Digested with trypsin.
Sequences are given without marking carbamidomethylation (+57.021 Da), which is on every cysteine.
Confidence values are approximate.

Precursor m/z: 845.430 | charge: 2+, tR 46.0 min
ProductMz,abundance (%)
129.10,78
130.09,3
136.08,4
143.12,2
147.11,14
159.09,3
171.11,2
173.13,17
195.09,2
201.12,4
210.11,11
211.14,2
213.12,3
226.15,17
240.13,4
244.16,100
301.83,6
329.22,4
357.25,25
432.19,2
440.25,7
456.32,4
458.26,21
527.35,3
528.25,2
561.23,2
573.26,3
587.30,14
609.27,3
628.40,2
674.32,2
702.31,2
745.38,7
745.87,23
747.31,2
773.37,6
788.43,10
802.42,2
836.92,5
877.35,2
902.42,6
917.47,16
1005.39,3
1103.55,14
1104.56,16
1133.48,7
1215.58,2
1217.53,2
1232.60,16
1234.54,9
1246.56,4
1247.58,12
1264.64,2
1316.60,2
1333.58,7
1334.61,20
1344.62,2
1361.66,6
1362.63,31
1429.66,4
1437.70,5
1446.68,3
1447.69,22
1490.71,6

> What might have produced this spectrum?
* SLKEEWECTAVLPK, 99%

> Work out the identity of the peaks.
129.10 -> y1-H2O | 130.09 -> y1-NH3 | 143.12 -> AV-CO internal | 147.11 -> y1 | 159.09 -> imm(W) | 171.11 -> AV internal | 173.13 -> a2 | 201.12 -> b2 | 211.14 -> LP internal | 226.15 -> y2-H2O | 244.16 -> y2 | 329.22 -> b3 | 357.25 -> y3 | 432.19 -> CTAV internal | 440.25 -> b4-H2O | 456.32 -> y4 | 458.26 -> b4 | 527.35 -> y5 | 573.26 -> b9-H2O++ | 587.30 -> b5 | 628.40 -> y6 | 745.38 -> y12++ | 773.37 -> b6 | 788.43 -> y7 | 836.92 -> parent-NH3++ | 902.42 -> b7 | 917.47 -> y8 | 1103.55 -> y9 | 1104.56 -> y9 isotope | 1215.58 -> y10-NH3 | 1232.60 -> y10 | 1234.54 -> b10 | 1316.60 -> b11-NH3 | 1344.62 -> y11-NH3 | 1429.66 -> b12-NH3 | 1446.68 -> b12

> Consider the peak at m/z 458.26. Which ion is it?
m/z 458.26: b4, the first 4 residues (SLKE), charge 1+.

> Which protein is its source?
Probable cytosolic iron-sulfur protein assembly protein 1 (CIA1, A0A8S8ZK67), residues 347 to 360.

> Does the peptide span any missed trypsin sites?
1; cleavage was missed after K3.